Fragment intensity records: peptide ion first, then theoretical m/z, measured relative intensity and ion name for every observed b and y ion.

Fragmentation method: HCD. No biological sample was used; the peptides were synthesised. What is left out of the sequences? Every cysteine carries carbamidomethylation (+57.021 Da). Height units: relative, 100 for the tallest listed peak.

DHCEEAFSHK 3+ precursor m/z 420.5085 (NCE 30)
[147.113,24](y1) [253.093,42](b2)
[259.640,27](y4 2+) [284.172,32](y2)
[295.158,28](y5 2+) [336.108,9](b5 2+)
[371.204,77](y3) [413.124,26](b3)
[518.272,100](y4) [542.166,70](b4)
[589.309,61](y5) [671.209,70](b5)
[718.352,10](y6) [742.246,26](b6)

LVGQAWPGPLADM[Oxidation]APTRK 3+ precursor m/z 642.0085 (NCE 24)
[147.113,3](y1) [213.160,27](b2)
[270.181,4](b3) [360.197,1](y6 2+)
[398.240,5](b4) [417.711,1](y7 2+)
[469.277,6](b5) [501.314,2](y4)
[558.298,3](y10 2+) [586.808,4](y11 2+)
[635.335,100](y12 2+) [655.356,6](b6)
[719.387,4](y6) [728.374,36](y13 2+)
[763.893,24](y14 2+) [827.922,5](y15 2+)
[834.414,2](y7) [856.433,83](y16 2+)
[905.451,2](y8) [905.967,5](y17 2+)
[1269.662,7](y12)

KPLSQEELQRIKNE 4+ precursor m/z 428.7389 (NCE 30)
[148.060,19](y1) [226.155,63](b2)
[262.103,36](y2) [277.668,3](b5 2+)
[300.847,2](y7 3+) [330.195,9](y5 2+)
[339.239,83](b3) [342.190,2](b6 2+)
[390.198,16](y3) [394.225,36](y6 2+)
[406.711,4](b7 2+) [426.271,44](b4)
[429.561,3](y10 3+) [450.767,100](y7 2+)
[503.282,8](y4) [515.288,88](y8 2+)
[527.282,3](b9 2+) [554.330,32](b5)
[579.809,68](y9 2+) [643.839,4](y10 2+)
[659.383,11](y5) [683.372,9](b6)
[687.355,2](y11 2+) [787.442,11](y6)
[812.415,1](b7) [900.526,6](y7)

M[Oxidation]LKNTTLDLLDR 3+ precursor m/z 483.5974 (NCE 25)
[175.119,10](y1) [258.661,3](y4 2+)
[261.127,3](b2) [290.146,12](y2)
[302.660,2](b5 2+) [316.174,2](y5 2+)
[353.184,12](b6 2+) [372.716,5](y6 2+)
[403.230,43](y3) [467.239,16](b8 2+)
[503.265,1](b4) [516.314,38](y4)
[594.833,5](y10 2+) [604.312,11](b5)
[631.341,100](y5) [705.360,28](b6)
[744.425,40](y6) [818.444,2](b7)
[933.471,12](b8)

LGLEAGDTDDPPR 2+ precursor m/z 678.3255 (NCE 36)
[171.113,12](b2) [175.119,13](y1)
[272.172,3](y2) [284.197,5](b3)
[369.224,100](y3) [484.251,4](y4)
[599.278,1](y5) [700.326,7](y6)
[815.353,2](y7) [872.374,14](y8)
[943.412,15](y9) [1072.454,8](y10)
[1242.560,3](y12)

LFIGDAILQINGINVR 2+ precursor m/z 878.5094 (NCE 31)
[175.119,19](y1) [261.160,69](b2)
[374.244,10](b3) [388.230,13](y3)
[558.336,21](y5) [617.329,33](b6)
[672.379,48](y6) [730.413,29](b7)
[785.463,40](y7) [913.521,70](y8)
[1026.605,100](y9) [1139.690,41](y10)
[1210.727,23](y11) [1382.775,26](y13)
[1495.859,15](y14)

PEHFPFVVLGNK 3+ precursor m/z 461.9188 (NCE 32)
[147.113,18](y1) [216.134,3](y4 2+)
[256.119,7](b4 2+) [261.156,26](y2)
[265.668,4](y5 2+) [304.645,21](b5 2+)
[318.177,75](y3) [378.179,21](b6 2+)
[427.713,5](b7 2+) [431.261,100](y4)
[437.263,6](y8 2+) [511.230,88](b4)
[530.330,75](y5) [608.283,15](b5)
[629.398,35](y6) [755.351,61](b6)
[776.466,8](y7) [854.420,27](b7)
[873.519,4](y8) [953.488,5](b8)

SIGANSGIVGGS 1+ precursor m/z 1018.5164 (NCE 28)
[163.071,4](y2) [201.123,15](b2)
[220.093,6](y3) [258.145,66](b3)
[319.161,54](y4) [329.182,24](b4)
[432.245,16](y5) [443.225,62](b5)
[489.267,20](y6) [530.257,39](b6)
[576.299,43](y7) [587.278,93](b7)
[690.342,27](y8) [700.362,100](b8)
[761.379,7](y9) [799.431,58](b9)
[818.400,23](y10) [856.452,17](b10)
[913.474,12](b11) [931.484,3](y11)